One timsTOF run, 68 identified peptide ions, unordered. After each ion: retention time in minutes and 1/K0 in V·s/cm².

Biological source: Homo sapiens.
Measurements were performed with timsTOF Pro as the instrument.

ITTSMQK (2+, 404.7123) RT 14.4 min; 1/K0 = 0.762
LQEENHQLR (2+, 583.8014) RT 15.1 min; 1/K0 = 0.898
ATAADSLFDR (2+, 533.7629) RT 43.7 min; 1/K0 = 0.876
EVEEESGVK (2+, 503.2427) RT 14.9 min; 1/K0 = 0.831
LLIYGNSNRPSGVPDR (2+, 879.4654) RT 42.3 min; 1/K0 = 1.150
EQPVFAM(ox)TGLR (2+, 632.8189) RT 46.4 min; 1/K0 = 0.930
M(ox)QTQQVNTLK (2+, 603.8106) RT 19.3 min; 1/K0 = 0.916
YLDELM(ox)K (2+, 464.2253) RT 35.2 min; 1/K0 = 0.823
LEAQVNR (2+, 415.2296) RT 17.0 min; 1/K0 = 0.771
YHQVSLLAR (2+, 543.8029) RT 31.9 min; 1/K0 = 0.906
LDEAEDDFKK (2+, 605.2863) RT 24.3 min; 1/K0 = 0.926
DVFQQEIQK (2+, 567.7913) RT 40.8 min; 1/K0 = 0.890
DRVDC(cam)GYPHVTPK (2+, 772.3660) RT 27.1 min; 1/K0 = 1.015
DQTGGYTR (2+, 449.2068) RT 8.5 min; 1/K0 = 0.811
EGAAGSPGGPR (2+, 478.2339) RT 8.2 min; 1/K0 = 0.814
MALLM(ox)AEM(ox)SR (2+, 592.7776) RT 41.5 min; 1/K0 = 0.908
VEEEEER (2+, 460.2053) RT 0.8 min; 1/K0 = 0.804
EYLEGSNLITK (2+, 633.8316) RT 48.5 min; 1/K0 = 0.965
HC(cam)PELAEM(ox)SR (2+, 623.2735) RT 17.0 min; 1/K0 = 0.918
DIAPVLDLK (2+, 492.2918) RT 76.1 min; 1/K0 = 0.839
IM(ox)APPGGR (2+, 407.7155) RT 22.4 min; 1/K0 = 0.770
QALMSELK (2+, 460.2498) RT 38.2 min; 1/K0 = 0.828
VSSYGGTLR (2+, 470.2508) RT 23.8 min; 1/K0 = 0.830
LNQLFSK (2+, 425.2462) RT 34.2 min; 1/K0 = 0.790
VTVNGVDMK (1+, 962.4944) RT 32.9 min; 1/K0 = 1.125
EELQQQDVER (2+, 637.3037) RT 24.6 min; 1/K0 = 0.918
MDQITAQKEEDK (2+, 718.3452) RT 19.1 min; 1/K0 = 0.991
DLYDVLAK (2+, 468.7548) RT 60.8 min; 1/K0 = 0.825
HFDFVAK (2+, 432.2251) RT 30.7 min; 1/K0 = 0.854
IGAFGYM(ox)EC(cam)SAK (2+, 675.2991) RT 40.2 min; 1/K0 = 0.964
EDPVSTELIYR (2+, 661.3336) RT 55.3 min; 1/K0 = 0.947
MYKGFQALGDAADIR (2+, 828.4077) RT 67.9 min; 1/K0 = 1.061
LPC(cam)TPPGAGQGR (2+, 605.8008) RT 28.1 min; 1/K0 = 0.915
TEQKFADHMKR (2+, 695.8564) RT 21.3 min; 1/K0 = 0.984
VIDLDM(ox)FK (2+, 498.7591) RT 18.7 min; 1/K0 = 0.856
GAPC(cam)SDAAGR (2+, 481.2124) RT 5.4 min; 1/K0 = 0.814
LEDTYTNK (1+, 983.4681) RT 19.0 min; 1/K0 = 1.083
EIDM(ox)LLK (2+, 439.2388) RT 43.2 min; 1/K0 = 0.824
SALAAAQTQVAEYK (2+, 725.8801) RT 43.3 min; 1/K0 = 1.048
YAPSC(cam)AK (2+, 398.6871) RT 4.0 min; 1/K0 = 0.767
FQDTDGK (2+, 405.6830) RT 1.6 min; 1/K0 = 0.763
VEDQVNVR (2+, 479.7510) RT 21.7 min; 1/K0 = 0.834
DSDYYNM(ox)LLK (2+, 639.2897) RT 55.2 min; 1/K0 = 0.936
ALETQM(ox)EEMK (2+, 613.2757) RT 24.5 min; 1/K0 = 0.926
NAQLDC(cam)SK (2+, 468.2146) RT 3.4 min; 1/K0 = 0.811
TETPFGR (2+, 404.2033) RT 26.6 min; 1/K0 = 0.767
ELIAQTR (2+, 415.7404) RT 22.6 min; 1/K0 = 0.806
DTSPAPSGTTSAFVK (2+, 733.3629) RT 40.8 min; 1/K0 = 0.996
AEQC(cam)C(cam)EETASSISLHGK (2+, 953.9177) RT 29.9 min; 1/K0 = 1.172
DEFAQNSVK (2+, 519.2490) RT 25.3 min; 1/K0 = 0.867
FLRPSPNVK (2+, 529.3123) RT 26.7 min; 1/K0 = 0.893
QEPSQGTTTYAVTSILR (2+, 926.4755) RT 62.2 min; 1/K0 = 1.122
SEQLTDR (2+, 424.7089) RT 9.2 min; 1/K0 = 0.788
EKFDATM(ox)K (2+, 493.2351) RT 7.8 min; 1/K0 = 0.814
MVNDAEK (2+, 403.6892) RT 0.4 min; 1/K0 = 0.777
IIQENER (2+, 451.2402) RT 13.6 min; 1/K0 = 0.809
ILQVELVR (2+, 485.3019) RT 52.6 min; 1/K0 = 0.844
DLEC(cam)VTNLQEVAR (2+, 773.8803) RT 59.7 min; 1/K0 = 1.027
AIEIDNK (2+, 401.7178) RT 21.1 min; 1/K0 = 0.758
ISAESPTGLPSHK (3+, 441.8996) RT 29.1 min; 1/K0 = 0.779
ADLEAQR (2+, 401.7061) RT 12.7 min; 1/K0 = 0.758
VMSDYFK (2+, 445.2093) RT 39.2 min; 1/K0 = 0.799
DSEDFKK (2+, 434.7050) RT 2.6 min; 1/K0 = 0.777
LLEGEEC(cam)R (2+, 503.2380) RT 23.8 min; 1/K0 = 0.849
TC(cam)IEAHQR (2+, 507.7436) RT 1.0 min; 1/K0 = 0.836
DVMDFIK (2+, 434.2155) RT 63.7 min; 1/K0 = 0.781
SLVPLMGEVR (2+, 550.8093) RT 64.0 min; 1/K0 = 0.875
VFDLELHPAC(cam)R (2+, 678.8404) RT 51.5 min; 1/K0 = 1.004